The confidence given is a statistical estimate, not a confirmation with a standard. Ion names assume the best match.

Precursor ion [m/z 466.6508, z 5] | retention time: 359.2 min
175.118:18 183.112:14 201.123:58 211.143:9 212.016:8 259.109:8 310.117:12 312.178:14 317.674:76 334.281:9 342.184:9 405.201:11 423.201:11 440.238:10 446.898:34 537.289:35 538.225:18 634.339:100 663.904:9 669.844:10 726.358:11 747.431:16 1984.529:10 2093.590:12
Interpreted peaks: 175.118 y1 | 312.178 y2 | 440.238 y3 | 537.289 y4 | 634.339 y5 | 317.674 y5++ | 747.431 y6 | 423.201 b4 | 538.225 b5 | 201.123 a2 | 211.143 internal LP | 310.117 internal DGH | 342.184 internal MIP
Suggested sequence: LDGHDLPDKLPIHMIPPQHR
Conf.: very likely
Precursor mass error: +0.6 ppm
Bonds covered: 8 of 19
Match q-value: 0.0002
From protein: Uncharacterized protein (TRIADDRAFT_56433, B3RY44)
Observed mass: 2328.218 Da
Order taken from the database: L1-H4, L6-M14

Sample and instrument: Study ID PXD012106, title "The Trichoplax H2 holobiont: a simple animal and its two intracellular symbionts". The sample under study is from Trichoplax sp. H2. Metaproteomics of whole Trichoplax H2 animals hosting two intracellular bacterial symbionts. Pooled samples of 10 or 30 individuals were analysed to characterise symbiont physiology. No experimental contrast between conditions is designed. The sample: material: whole animals. Proteolysis was carried out with trypsin. The peptide ions were fragmented by HCD; the mass spectrometer was Q Exactive.